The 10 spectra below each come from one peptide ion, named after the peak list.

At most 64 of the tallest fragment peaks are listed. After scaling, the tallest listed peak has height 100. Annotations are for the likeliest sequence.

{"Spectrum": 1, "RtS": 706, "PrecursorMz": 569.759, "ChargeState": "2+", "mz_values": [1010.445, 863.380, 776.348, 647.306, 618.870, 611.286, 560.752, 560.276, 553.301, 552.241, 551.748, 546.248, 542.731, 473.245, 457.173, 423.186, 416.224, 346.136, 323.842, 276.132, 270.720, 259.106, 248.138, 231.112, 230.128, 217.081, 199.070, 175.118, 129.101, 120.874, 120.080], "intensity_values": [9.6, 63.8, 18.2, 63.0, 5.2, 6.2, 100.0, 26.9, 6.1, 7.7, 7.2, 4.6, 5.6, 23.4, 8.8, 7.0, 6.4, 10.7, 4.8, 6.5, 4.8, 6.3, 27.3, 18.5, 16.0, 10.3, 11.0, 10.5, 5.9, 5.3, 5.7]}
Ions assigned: 175.118 = y1 +R, 416.224 = y4 +GPS, 473.245 = y5 +G, 560.276 = y6 +S, 647.306 = y7 +S, 776.348 = y8 +E, 863.380 = y9 +S, 1010.445 = y10 +F, 276.132 = b2 +QF, 423.186 = y9-H2O²⁺, 259.106 = b2-NH3, 346.136 = b3-NH3, 248.138 = a2, 560.752 = parent-H2O²⁺, 199.070 = int. SE-H2O, 217.081 = int. SE, 120.080 = immonium F
Top hit: QFSESSGGPSR - 0.99
Matched intensity: 79%
Backbone bonds with an ion: 8 of 10
Species: Caenorhabditis elegans

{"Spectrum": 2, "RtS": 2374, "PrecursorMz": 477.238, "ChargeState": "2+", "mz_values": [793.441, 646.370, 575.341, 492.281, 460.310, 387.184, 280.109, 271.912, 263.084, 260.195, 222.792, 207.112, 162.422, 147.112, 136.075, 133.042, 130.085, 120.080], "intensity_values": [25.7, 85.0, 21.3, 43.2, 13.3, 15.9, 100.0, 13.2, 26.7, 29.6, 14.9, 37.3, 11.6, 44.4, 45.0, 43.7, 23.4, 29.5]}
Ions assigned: 147.112 = y1 +K, 260.195 = y2 +L, 460.310 = y4 +SL, 575.341 = y5 +D, 646.370 = y6 +A, 793.441 = y7 +F, 130.085 = y1-NH3, 133.042 = a1, 280.109 = a2, 387.184 = int. ADSL, 120.080 = immonium F
Top hit: C(+57.02)FADSLLK - 0.90
Matched intensity: 69%
Backbone bonds with an ion: 6 of 7
Species: Caenorhabditis elegans

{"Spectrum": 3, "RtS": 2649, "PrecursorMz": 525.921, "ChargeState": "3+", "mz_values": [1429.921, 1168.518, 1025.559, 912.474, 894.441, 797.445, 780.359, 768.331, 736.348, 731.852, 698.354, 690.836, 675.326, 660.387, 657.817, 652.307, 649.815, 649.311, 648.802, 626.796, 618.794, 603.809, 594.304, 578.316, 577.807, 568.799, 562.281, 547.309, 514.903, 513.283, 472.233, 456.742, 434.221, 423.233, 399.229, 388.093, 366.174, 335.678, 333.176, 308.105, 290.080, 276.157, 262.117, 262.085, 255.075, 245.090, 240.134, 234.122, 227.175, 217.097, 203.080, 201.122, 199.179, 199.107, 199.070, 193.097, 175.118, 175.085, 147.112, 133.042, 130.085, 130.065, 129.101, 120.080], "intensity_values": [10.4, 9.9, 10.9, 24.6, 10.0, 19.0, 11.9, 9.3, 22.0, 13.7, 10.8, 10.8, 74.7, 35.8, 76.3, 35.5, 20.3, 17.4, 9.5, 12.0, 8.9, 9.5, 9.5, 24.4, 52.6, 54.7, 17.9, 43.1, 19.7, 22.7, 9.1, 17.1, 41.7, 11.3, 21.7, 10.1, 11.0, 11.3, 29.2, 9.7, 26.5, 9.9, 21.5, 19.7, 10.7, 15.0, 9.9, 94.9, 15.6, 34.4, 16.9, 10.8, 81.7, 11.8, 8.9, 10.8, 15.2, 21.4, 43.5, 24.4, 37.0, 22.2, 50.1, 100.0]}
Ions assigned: 147.112 = y1 +K, 276.157 = y2 +E, 333.176 = y3 +G, 434.221 = y4 +T, 547.309 = y5 +I, 660.387 = y6 +L, 797.445 = y7 +H, 399.229 = y7²⁺, 912.474 = y8 +D, 456.742 = y8²⁺, 1025.559 = y9 +L, 513.283 = y9²⁺, 577.807 = y10²⁺ +E, 657.817 = y11²⁺ +C(+57.02), 262.117 = b2 +NF, 129.101 = y1-H2O, 130.085 = y1-NH3, 568.799 = y10-H2O²⁺, 649.311 = y11-NH3²⁺, 245.090 = b2-NH3, 234.122 = a2, 199.179 = int. LI-CO, 227.175 = int. LI, 262.085 = int. C(+57.02)E-CO, 290.080 = int. C(+57.02)E, 308.105 = int. FC(+57.02), 366.174 = int. LDH, 120.080 = immonium F, 133.042 = immonium C(cam), 649.815 = y11-NH3²⁺ isotope
Top hit: NFC(+57.02)ELDHLITGEK - 0.99
Matched intensity: 66%
Backbone bonds with an ion: 11 of 12
Species: Caenorhabditis elegans

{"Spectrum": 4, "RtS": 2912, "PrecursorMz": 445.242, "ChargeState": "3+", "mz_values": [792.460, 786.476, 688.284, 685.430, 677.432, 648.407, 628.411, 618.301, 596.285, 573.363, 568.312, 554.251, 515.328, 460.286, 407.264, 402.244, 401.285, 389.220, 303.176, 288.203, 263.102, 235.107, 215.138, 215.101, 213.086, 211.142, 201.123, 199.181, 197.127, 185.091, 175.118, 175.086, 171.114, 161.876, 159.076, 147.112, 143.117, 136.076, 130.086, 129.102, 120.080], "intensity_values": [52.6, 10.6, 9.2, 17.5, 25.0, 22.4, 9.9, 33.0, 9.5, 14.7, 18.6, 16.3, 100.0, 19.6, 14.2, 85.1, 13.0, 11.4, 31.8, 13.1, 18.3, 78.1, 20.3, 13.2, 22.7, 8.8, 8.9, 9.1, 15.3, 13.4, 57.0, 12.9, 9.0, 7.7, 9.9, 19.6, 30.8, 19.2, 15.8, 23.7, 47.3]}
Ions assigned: 175.118 = y1 +R, 303.176 = y2 +Q, 402.244 = y3 +V, 515.328 = y4 +L, 628.411 = y5 +I, 685.430 = y6 +G, 786.476 = y7 +T, 263.102 = b2 +DF, 688.284 = b7-H2O, 235.107 = a2, 159.076 = int. TG, 215.101 = int. VD, 120.080 = immonium F
Top hit: DFVDATGILVQR - 0.99
Matched intensity: 49%
Backbone bonds with an ion: 8 of 11
Species: Caenorhabditis elegans

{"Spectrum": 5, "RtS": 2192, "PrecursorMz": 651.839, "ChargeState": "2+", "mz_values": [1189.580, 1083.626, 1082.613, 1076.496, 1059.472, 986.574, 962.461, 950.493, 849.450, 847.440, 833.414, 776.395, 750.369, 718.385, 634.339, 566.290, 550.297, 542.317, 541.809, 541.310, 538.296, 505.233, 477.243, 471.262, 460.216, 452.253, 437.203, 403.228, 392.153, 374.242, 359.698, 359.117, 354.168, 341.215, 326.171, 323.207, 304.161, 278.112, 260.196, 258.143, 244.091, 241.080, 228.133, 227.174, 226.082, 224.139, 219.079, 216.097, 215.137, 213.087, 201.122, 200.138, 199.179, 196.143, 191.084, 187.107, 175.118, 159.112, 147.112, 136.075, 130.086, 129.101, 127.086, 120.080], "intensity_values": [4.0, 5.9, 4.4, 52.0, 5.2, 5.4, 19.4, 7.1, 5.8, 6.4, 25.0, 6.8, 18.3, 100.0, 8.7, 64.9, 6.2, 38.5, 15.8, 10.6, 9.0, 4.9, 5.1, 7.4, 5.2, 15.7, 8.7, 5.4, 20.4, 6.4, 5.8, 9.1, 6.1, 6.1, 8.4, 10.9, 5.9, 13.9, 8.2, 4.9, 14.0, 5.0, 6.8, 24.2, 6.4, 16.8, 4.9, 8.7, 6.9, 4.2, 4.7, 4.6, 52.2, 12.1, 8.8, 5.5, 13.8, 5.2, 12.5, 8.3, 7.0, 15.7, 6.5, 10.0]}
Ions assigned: 175.118 = y1 +R, 304.161 = y2 +E, 403.228 = y3 +V, 550.297 = y4 +F, 718.385 = y6 +PA, 359.698 = y6²⁺, 833.414 = y7 +D, 962.461 = y8 +E, 1076.496 = y9 +N, 1189.580 = y10 +L, 227.174 = b2 +LL, 341.215 = b3 +N, 1059.472 = y9-NH3, 323.207 = b3-H2O, 452.253 = b4-H2O, 199.179 = a2, 200.138 = int. LN-CO, 213.087 = int. DP, 216.097 = int. NE-CO, 226.082 = int. NE-H2O, 228.133 = int. LN, 244.091 = int. NE, 359.117 = int. NED, 120.080 = immonium F
Top hit: LLNEDPAFVER - 0.99
Matched intensity: 49%
Backbone bonds with an ion: 9 of 10
Species: Caenorhabditis elegans

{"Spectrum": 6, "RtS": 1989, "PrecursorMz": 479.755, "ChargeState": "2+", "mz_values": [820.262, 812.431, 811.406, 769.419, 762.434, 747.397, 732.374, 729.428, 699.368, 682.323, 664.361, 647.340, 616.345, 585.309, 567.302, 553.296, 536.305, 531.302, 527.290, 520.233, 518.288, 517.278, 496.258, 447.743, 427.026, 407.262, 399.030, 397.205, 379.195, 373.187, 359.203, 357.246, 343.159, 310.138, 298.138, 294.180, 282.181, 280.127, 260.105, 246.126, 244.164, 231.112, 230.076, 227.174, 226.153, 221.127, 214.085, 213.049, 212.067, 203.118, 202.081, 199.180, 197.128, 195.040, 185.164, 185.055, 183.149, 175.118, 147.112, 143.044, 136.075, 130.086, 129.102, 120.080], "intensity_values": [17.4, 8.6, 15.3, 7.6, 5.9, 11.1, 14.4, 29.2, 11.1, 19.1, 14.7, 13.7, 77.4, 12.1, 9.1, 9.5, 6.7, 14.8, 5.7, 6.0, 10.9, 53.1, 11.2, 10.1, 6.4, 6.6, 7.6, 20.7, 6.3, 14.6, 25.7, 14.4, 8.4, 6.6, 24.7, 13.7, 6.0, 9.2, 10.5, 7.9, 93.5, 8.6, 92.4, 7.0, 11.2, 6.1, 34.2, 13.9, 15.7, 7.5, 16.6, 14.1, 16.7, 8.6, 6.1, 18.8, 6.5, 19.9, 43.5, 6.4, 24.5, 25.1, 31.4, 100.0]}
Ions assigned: 147.112 = y1 +K, 244.164 = y2 +P, 357.246 = y3 +L, 517.278 = y4 +C(+57.02), 616.345 = y5 +V, 729.428 = y6 +I, 230.076 = b2 +DN, 343.159 = b3 +I, 129.102 = y1-H2O, 130.086 = y1-NH3, 226.153 = y2-H2O, 212.067 = b2-H2O, 213.049 = b2-NH3, 202.081 = a2, 373.187 = int. IVC(+57.02)
Top hit: DNIVC(+57.02)LPK - 0.99
Matched intensity: 45%
Backbone bonds with an ion: 6 of 7
Species: Caenorhabditis elegans

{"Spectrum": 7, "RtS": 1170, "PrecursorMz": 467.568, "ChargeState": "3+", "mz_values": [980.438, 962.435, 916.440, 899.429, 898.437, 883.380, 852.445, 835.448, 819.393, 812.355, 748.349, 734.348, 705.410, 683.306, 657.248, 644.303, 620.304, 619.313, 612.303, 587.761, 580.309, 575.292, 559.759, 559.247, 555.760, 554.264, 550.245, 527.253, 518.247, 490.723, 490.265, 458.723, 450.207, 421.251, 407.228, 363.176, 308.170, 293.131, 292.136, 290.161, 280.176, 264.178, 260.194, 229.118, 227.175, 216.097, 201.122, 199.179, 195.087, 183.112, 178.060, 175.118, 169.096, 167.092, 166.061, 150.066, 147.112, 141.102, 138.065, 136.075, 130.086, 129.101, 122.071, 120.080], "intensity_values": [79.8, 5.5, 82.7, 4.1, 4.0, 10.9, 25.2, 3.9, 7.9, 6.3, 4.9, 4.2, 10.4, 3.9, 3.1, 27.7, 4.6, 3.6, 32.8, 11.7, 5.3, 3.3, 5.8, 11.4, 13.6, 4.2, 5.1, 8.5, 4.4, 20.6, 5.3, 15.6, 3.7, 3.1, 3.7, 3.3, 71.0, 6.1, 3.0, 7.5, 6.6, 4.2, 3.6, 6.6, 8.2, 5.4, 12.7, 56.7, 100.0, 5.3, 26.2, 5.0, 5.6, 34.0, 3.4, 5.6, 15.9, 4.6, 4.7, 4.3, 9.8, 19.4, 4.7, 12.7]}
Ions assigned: 147.112 = y1 +K, 260.194 = y2 +L, 407.228 = y3 +M(+15.99), 554.264 = y4 +M(+15.99), 683.306 = y5 +E, 812.355 = y6 +E, 883.380 = y7 +A, 980.438 = y8 +P, 490.723 = y8²⁺, 559.247 = y9²⁺ +H, 587.761 = y10²⁺ +G, 644.303 = y11²⁺ +L, 227.175 = b2 +LL, 421.251 = b4 +GH, 129.101 = y1-H2O, 130.086 = y1-NH3, 490.265 = y4-CH4SO, 748.349 = y6-CH4SO, 916.440 = y8-CH4SO, 962.435 = y8-H2O, 458.723 = y8-CH4SO²⁺, 527.253 = y9-CH4SO²⁺, 550.245 = y9-H2O²⁺, 555.760 = y10-CH4SO²⁺, 612.303 = y11-CH4SO²⁺, 199.179 = a2, 292.136 = int. GHP, 308.170 = int. LGH, 363.176 = int. GHPA
Top hit: LLGHPAEEM(+15.99)M(+15.99)LK - 0.99
Matched intensity: 60%
Backbone bonds with an ion: 11 of 11
Species: Caenorhabditis elegans

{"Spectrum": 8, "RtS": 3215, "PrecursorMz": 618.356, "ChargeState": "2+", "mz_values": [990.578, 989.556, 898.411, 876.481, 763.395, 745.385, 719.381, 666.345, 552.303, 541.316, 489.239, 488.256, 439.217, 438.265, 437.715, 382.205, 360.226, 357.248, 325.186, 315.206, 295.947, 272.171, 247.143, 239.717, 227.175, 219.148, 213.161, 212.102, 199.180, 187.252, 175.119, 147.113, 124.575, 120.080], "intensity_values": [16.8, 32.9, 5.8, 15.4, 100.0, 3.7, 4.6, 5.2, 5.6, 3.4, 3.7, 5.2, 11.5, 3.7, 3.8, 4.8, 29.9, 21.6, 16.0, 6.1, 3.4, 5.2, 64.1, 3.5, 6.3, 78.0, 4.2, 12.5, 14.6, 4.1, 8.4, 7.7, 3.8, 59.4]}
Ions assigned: 147.113 = y1 +K, 439.217 = y3 +YE, 552.303 = y4 +I, 666.345 = y5 +N, 763.395 = y6 +P, 382.205 = y6²⁺, 876.481 = y7 +I, 989.556 = y8 +L, 247.143 = b2 +FV, 360.226 = b3 +L, 745.385 = y6-H2O, 219.148 = a2, 199.180 = int. LI-CO, 212.102 = int. PN, 213.161 = int. VL, 227.175 = int. LI, 325.186 = int. IPN, 120.080 = immonium F
Top hit: FVLIPNIYEK - 0.99
Matched intensity: 82%
Backbone bonds with an ion: 7 of 9
Species: Caenorhabditis elegans

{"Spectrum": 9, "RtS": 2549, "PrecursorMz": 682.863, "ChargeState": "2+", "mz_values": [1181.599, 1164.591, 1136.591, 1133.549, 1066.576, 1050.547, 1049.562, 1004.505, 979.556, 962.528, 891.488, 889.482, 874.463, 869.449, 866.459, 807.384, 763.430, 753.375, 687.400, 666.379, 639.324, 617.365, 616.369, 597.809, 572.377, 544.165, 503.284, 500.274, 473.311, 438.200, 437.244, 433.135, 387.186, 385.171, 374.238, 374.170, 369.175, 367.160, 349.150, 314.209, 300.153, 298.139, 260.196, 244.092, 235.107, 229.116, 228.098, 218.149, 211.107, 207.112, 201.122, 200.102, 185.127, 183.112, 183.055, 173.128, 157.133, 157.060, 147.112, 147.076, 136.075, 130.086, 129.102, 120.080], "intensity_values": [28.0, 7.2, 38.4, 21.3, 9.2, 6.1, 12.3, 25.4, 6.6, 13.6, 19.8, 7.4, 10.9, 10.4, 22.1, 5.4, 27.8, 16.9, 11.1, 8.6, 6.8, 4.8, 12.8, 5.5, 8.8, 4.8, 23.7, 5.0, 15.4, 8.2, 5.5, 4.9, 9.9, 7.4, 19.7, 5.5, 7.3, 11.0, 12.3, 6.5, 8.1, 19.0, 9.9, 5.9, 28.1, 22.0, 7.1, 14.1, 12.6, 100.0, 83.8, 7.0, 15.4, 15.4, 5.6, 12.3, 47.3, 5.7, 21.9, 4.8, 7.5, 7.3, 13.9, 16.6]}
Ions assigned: 147.112 = y1 +K, 260.196 = y2 +L, 503.284 = y4 +NE, 616.369 = y5 +I, 763.430 = y6 +F, 891.488 = y7 +Q, 962.528 = y8 +A, 1049.562 = y9 +S, 1136.591 = y10 +S, 229.116 = b2 +EV, 129.102 = y1-H2O, 130.086 = y1-NH3, 874.463 = y7-NH3, 437.244 = y7-H2O²⁺, 211.107 = b2-H2O, 298.139 = b3-H2O, 385.171 = b4-H2O, 201.122 = a2, 120.080 = immonium F
Top hit: EVSSAQFINELK - 0.90
Matched intensity: 38%
Backbone bonds with an ion: 9 of 11
Species: Caenorhabditis elegans

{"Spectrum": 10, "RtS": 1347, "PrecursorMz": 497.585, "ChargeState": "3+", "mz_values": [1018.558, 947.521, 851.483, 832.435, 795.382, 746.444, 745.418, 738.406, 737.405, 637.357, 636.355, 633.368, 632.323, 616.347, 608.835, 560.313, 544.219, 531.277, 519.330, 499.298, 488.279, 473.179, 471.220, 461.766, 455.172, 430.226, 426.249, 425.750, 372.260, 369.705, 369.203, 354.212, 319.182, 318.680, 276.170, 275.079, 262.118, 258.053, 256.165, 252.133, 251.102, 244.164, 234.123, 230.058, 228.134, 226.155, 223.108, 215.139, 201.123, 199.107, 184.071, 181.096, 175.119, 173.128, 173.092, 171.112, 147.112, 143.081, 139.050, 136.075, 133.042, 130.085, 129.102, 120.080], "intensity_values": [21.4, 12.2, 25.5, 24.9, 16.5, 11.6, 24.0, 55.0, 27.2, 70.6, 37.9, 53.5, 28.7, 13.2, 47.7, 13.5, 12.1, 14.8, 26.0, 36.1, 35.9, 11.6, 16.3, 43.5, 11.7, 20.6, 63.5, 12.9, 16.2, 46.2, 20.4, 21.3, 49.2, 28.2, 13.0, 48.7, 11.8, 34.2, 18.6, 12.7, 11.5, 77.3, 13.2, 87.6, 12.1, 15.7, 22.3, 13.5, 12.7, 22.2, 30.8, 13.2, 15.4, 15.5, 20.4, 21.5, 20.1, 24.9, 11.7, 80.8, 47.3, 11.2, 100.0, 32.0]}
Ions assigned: 147.112 = y1 +K, 244.164 = y2 +P, 372.260 = y3 +K, 519.330 = y4 +F, 633.368 = y5 +N, 746.444 = y6 +I, 947.521 = y8 +SN, 1018.558 = y9 +A, 560.313 = y10²⁺ +T, 608.835 = y11²⁺ +P, 275.079 = b2 +C(+57.02)N, 473.179 = b4 +PT, 544.219 = b5 +A, 129.102 = y1-H2O, 130.085 = y1-NH3, 226.155 = y2-H2O, 616.347 = y5-NH3, 258.053 = b2-NH3, 455.172 = b4-H2O, 133.042 = a1, 471.220 = int. PTASN, 120.080 = immonium F
Top hit: C(+57.02)NPTASNINFKPK - 0.99
Matched intensity: 35%
Backbone bonds with an ion: 10 of 12
Species: Caenorhabditis elegans

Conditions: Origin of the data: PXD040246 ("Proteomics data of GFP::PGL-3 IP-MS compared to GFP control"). The material is from Caenorhabditis elegans. Experimental condition: material: embryos; treatment: heat stress (26 °C); extract: GFP-Trap immunoprecipitation. Protease used: trypsin. The instrument was Orbitrap Exploris 480, and the fragmentation method was HCD.